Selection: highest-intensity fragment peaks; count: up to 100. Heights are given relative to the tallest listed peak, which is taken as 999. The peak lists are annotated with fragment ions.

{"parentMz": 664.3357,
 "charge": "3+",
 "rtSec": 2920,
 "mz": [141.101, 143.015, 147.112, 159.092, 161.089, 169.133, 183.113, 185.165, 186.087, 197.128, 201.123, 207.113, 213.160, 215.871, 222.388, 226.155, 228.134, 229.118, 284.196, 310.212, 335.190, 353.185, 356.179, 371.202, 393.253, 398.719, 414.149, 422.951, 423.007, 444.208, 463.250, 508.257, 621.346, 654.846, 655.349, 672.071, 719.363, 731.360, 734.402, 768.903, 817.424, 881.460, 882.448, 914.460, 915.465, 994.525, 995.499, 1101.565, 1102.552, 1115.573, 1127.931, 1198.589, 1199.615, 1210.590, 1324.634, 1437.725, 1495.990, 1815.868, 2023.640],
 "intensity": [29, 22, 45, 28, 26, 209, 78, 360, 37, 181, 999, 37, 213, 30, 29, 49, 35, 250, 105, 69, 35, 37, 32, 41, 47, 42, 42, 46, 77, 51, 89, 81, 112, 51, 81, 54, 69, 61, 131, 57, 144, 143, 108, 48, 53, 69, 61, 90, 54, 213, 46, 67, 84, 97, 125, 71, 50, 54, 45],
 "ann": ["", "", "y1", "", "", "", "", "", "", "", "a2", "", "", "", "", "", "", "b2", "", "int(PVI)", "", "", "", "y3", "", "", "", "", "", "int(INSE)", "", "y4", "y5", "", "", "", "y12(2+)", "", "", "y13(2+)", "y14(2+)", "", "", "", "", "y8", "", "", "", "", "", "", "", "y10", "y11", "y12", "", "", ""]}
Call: DLEPVINSEIMELHHSK (0.99)
PTMs: none
Elemental formula: C86H139N23O29S
Error: +1.2 ppm
Bond coverage: 11 of 16
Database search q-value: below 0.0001
Precursor neutral mass: 1989.985 Da

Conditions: Species of origin: Diaphorina citri. Digested with trypsin. Data acquired on Q Exactive.